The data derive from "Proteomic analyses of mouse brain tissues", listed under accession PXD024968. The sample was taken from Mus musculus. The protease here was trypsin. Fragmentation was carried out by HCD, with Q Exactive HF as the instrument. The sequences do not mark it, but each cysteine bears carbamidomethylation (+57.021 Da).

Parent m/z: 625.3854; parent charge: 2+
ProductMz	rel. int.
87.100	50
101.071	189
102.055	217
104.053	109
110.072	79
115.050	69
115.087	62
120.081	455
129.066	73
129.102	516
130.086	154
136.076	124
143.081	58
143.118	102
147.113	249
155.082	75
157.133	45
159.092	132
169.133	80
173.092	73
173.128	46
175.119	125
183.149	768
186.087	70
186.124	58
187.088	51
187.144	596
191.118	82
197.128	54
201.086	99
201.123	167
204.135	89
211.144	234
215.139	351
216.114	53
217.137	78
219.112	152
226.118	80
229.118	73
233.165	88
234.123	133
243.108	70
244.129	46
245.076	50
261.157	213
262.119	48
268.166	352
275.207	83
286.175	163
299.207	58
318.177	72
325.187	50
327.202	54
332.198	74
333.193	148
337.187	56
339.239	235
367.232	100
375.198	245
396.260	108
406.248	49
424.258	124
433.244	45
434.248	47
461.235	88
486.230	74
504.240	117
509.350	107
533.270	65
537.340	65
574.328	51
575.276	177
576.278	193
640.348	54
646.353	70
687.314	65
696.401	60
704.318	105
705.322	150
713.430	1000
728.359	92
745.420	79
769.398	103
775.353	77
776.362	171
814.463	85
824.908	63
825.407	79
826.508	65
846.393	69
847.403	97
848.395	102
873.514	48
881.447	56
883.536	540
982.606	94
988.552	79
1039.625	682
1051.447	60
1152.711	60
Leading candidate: PIGVGIPTINLR
Confidence: almost certain, 99%
PTMs: none
Formula: C57H100N16O15
Backbone bonds with an ion: 7 of 11
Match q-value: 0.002
Protein: Voltage-dependent calcium channel subunit alpha-2/delta-1 (Cacna2d1, O08532)
Location: 531-542
Protein's organism: Mus musculus
Residues whose order the peaks leave open: P7-L11
Explained peaks: y1 at 175.119, a2 at 183.149, b2 at 211.144, b3 at 268.166, int(IGVG) at 327.202, a4 at 339.239, b4 at 367.232, a5 at 396.260, b5-H2O at 406.248, b5 at 424.258, b6 at 537.340, y6-NH3 at 696.401, y6 at 713.430, y7 at 826.508, y8 at 883.536, y9 at 982.606, y10 at 1039.625, y11 at 1152.711